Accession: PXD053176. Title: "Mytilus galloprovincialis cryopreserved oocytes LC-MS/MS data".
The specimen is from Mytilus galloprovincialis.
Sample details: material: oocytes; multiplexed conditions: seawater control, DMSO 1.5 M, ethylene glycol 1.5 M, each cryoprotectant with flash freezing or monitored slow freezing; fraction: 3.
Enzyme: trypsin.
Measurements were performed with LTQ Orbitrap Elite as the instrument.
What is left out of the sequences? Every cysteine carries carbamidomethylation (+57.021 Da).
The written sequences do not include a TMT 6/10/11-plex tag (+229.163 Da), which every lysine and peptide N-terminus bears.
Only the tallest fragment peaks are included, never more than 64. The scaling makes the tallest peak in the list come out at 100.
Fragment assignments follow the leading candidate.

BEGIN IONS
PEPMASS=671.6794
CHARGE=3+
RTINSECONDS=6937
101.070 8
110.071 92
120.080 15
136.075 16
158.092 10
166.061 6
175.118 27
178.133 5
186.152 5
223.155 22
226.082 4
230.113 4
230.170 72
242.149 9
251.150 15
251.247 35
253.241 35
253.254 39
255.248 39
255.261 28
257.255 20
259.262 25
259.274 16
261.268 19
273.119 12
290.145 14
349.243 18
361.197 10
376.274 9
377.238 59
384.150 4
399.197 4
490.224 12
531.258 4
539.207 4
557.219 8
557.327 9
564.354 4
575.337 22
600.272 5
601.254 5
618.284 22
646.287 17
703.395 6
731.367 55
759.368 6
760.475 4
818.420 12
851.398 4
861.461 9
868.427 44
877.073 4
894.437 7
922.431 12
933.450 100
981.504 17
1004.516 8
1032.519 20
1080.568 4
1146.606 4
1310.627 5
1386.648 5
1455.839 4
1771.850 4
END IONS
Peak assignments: y(1) 175.118, y(2) 290.145, y(4) 490.224, y(5) 618.284, y(6) 731.367, y(7) 868.427, y(8) 981.504, y(9) 1080.568, y(11) 1310.627, b(1) 377.238, b(3) 575.337, b(4) 703.395, b(5) 818.420, b(6) 933.450, b(7) 1032.519, y(1)-NH3 158.092, y(2)-NH3 273.119, y(5)-H2O 600.272, y(5)-NH3 601.254, y(7)-NH3 851.398, b(3)-H2O 557.327, a(1) 349.243, a(7) 1004.516, internal IH-CO 223.155, internal TQ 230.113, internal LQ 242.149, internal IH 251.150, internal PTQDD 557.219, immonium Q 101.070, immonium H 110.071, immonium F 120.080, intact tag 230.170
Rank 1: FPTQDDVIHLQAEDR - 99%
Mods: only the fixed ones
Molecular formula: C85[13C]4H138N23[15N]O29
Calculated mass: 2012.0166 Da
Error: -0.1 ppm
Neutral mass: 2012.016 Da
Residues the ladder does not order: P2-T3, A12-E13